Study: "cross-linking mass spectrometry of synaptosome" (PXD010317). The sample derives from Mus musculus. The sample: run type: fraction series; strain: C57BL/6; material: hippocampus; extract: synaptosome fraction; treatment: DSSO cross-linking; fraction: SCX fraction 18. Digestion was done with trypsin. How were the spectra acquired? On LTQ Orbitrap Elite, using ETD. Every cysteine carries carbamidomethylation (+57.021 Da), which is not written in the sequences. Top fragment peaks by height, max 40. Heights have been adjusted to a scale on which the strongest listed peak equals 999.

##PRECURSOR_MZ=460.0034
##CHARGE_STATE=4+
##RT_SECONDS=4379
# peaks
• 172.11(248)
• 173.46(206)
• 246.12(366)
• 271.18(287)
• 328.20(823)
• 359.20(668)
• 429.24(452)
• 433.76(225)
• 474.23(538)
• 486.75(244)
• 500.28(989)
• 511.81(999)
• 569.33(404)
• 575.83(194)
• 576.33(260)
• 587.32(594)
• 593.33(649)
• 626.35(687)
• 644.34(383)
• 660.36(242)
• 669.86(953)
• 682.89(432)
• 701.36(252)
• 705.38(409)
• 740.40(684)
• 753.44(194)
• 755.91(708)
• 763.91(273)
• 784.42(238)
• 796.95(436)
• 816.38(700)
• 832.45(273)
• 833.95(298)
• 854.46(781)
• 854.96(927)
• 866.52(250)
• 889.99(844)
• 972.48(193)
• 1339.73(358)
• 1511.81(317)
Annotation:
- y6, 660.36
- z2 +DK, 246.12
- z3 +L, 359.20
- z4 +D, 474.23
- z5 +L, 587.32
- z6 +G, 644.34
- z7 +G, 701.36
- z8 +D, 816.38
- z9 +R, 972.48
- z9 2+, 486.75
- z12 2+ +RPL, 669.86
- z13 2+ +A, 705.38
- z14 2+ +T, 755.91
- z15 2+ +G, 784.42
- z16 2+ +V, 833.95
- c2 +GP, 172.11
- c3 +V, 271.18
- c4 +G, 328.20
- c5 +T, 429.24
- c6 +A, 500.28
- c8 +RP, 753.44
- c9 +L, 866.52
- c9 2+, 433.76
- c10 2+ +R, 511.81
- c11 2+ +D, 569.33
- c13 2+ +GG, 626.35
- c14 2+ +L, 682.89
- c15 2+ +D, 740.40
- c16 2+ +L, 796.95
- c17 2+ +D, 854.46
- z12+H, 1339.73
- z14+H, 1511.81
- c17 2+ 13C, 854.96
Peptide candidates: {"GPVGTARPLRDGGLDLDK": "very high"}
Modifications: none
Formula: C78H133N25O26
Mass error: -0.5 ppm
Bonds covered: 15 of 17
Order taken from the database: G1-P2, R7-P8